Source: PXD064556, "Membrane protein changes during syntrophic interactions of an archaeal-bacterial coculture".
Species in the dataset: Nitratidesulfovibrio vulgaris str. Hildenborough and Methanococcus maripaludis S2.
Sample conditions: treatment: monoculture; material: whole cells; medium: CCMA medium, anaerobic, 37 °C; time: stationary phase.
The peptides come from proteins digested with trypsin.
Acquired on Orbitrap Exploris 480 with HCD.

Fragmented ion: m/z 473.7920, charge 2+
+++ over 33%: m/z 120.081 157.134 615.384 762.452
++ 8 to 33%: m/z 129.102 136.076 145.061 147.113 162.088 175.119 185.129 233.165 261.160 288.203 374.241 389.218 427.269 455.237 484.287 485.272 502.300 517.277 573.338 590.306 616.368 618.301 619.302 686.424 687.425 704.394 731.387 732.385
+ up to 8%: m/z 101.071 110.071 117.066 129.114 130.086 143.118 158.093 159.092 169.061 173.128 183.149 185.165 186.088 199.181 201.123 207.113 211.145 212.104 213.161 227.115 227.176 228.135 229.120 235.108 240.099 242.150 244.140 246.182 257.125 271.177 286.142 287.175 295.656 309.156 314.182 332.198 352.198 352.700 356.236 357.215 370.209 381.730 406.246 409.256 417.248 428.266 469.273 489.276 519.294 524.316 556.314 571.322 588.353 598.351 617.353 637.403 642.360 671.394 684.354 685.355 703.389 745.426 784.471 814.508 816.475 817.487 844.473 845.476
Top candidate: AIFLQQVK
Posterior probability: 99%
Other contenders: -
PTMs: none | Molecular formula: C45H75N11O11 | Precursor mass error: +5.0 ppm | Organism: Methanococcus maripaludis | Observed mass: 945.569 Da
Peaks accounted for: 147.113 y1+ +K | 246.182 y2+ +V | 374.241 y3+ +Q | 502.300 y4+ +Q | 615.384 y5+ +L | 762.452 y6+ +F | 381.730 y6++ | 185.129 b2+ +AI | 332.198 b3+ +F | 573.338 b5+ +LQ | 129.102 y1-H2O+ | 130.086 y1-NH3+ | 357.215 y3-NH3+ | 484.287 y4-H2O+ | 485.272 y4-NH3+ | 745.426 y6-NH3+ | 427.269 b4-H2O+ | 556.314 b5-NH3+ | 157.134 a2+ | 228.135 internal QV | 233.165 internal IF-CO | 242.150 internal LQ | 257.125 internal QQ | 261.160 internal IF | 370.209 internal LQQ | 389.218 internal FLQ | 517.277 internal FLQQ | 101.071 Q immonium | 120.081 F immonium